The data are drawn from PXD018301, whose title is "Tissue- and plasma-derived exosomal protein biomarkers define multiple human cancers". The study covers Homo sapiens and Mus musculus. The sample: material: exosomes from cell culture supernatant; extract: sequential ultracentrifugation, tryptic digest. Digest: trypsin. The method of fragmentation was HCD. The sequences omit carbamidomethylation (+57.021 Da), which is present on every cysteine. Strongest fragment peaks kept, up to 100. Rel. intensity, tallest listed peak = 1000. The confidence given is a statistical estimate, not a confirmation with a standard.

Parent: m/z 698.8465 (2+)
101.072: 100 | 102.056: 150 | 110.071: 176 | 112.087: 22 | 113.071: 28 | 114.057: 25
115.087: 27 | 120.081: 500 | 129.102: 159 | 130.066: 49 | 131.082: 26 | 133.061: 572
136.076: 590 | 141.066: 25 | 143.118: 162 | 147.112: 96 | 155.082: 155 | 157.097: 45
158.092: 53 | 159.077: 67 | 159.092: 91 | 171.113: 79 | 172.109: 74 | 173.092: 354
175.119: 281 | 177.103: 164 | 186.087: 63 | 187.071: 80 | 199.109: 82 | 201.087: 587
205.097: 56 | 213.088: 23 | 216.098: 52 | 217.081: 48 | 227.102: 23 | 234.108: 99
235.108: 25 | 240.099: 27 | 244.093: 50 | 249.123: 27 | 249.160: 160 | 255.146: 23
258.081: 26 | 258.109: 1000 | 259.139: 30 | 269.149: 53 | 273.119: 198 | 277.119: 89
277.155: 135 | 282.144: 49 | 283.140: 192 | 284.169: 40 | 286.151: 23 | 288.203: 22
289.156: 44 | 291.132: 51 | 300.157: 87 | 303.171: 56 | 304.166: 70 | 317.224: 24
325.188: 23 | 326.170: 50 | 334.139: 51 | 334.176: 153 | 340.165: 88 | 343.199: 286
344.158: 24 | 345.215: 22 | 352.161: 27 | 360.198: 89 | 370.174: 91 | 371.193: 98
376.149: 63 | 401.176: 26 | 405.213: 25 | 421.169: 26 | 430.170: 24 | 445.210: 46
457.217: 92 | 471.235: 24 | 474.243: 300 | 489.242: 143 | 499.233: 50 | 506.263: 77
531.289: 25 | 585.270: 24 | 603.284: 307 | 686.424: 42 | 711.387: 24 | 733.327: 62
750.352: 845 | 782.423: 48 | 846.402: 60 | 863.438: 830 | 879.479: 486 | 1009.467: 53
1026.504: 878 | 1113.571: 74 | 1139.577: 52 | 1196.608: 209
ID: AEGLYLFENGQR - 0.99
Molecular formula: C62H93N17O20
Mass error: +0.1 ppm
Backbone bonds with an ion: 9 of 11
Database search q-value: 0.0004
Source protein: C-type lectin domain family 11 member A (CLEC11A, Q9Y240)
Measured neutral mass: 1395.678 Da
Peaks accounted for: 175.119 y1 +R, 360.198 y3 +GQ, 474.243 y4 +N, 603.284 y5 +E, 750.352 y6 +F, 863.438 y7 +L, 1026.504 y8 +Y, 1139.577 y9 +L, 1196.608 y10 +G, 201.087 b2 +AE, 258.109 b3 +G, 371.193 b4 +L, 158.092 y1-NH3, 286.151 y2-NH3, 457.217 y4-NH3, 585.270 y5-H2O, 733.327 y6-NH3, 1009.467 y8-NH3, 240.099 b3-H2O, 173.092 a2, 343.199 a4, 143.118 internal GL-CO, 159.077 internal EG-CO, 171.113 internal GL, 186.087 internal GQ, 187.071 internal EG, 216.098 internal EN-CO, 244.093 internal EN, 249.123 internal FE-CO, 249.160 internal LY-CO, 277.119 internal FE, 277.155 internal LY, 282.144 internal EGL-H2O, 300.157 internal EGL, 334.176 internal GLY, 101.072 imm(Q), 102.056 imm(E), 112.087 imm(R-NH3), 120.081 imm(F), 136.076 imm(Y)